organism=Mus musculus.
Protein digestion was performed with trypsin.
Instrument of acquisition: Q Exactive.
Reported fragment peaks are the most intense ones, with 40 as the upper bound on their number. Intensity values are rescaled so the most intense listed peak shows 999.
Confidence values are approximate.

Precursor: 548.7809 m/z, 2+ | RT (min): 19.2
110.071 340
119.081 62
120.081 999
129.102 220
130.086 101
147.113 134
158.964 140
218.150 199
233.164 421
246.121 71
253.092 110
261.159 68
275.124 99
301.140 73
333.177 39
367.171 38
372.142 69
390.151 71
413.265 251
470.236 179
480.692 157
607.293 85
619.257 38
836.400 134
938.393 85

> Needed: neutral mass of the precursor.
The expression (m/z − 1.00728) × 2 evaluates to 1095.547 Da.

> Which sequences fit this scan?
FLTQHHDAK
Reliability: firm

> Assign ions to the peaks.
immonium F	120.081
a2	233.164
immonium H	110.071
y1-H2O	129.102
y2	218.150
y4	470.236
y1	147.113
y7	836.400
int(HD)	253.092
y1-NH3	130.086
int(HH)	275.124
y5	607.293
int(HHD)	390.151
b2	261.159
y3	333.177
int(TQH)	367.171

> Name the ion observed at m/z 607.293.
The annotation at m/z 607.293 is y5, which stands for the last 5 residues (HHDAK), charge 1+.

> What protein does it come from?
Angiogenin (Ang, P21570), residues 33 to 41.

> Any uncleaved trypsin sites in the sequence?
No, none.

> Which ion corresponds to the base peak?
m/z 120.081 is immonium F: the immonium ion of phenylalanine.